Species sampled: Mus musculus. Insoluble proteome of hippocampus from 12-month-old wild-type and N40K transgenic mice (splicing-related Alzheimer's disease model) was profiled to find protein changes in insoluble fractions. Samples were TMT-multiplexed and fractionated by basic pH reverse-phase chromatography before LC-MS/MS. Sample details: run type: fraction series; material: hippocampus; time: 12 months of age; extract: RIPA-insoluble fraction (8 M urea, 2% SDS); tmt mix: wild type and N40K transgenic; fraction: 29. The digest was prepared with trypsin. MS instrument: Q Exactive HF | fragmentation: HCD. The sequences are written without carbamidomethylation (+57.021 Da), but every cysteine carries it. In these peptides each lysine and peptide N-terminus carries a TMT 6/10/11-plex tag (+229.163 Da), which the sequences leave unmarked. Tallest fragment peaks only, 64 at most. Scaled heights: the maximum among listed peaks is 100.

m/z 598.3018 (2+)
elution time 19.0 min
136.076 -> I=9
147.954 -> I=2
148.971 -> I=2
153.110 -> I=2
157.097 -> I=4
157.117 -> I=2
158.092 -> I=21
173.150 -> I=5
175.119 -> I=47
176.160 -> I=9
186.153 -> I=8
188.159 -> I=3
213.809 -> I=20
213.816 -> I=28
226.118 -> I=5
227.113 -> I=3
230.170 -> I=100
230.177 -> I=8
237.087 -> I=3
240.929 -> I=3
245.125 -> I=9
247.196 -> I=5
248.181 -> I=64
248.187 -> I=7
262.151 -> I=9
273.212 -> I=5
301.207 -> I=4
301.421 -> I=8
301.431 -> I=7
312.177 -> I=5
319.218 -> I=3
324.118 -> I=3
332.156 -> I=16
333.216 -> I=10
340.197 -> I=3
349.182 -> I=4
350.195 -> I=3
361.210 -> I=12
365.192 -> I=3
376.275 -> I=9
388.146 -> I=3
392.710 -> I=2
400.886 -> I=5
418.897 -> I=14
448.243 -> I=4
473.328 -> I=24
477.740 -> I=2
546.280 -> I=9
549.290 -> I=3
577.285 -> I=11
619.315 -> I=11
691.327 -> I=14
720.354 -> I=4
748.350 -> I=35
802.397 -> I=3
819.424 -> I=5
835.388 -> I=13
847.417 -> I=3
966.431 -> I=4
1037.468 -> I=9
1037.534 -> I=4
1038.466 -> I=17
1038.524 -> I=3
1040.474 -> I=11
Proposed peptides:
1) MSENGVSSR (confident, 99%)
Precursor mass error: +2.1 ppm | Bonds covered: 8 of 8 | From protein: N-alpha-acetyltransferase 25, NatB auxiliary subunit (Naa25, Q8BWZ3) | Observed mass: 1194.589 Da
Explained peaks:
y1-NH3	158.092
y1	175.119
cleaved tag	230.170
y2-NH3	245.125
y2	262.151
y3-NH3	332.156
a1	333.216
y3	349.182
b1	361.210
int. SENG	388.146
b2	448.243
a3	549.290
b3	577.285
y6	619.315
b4	691.327
a5	720.354
b5	748.350
a6	819.424
y8	835.388
b6	847.417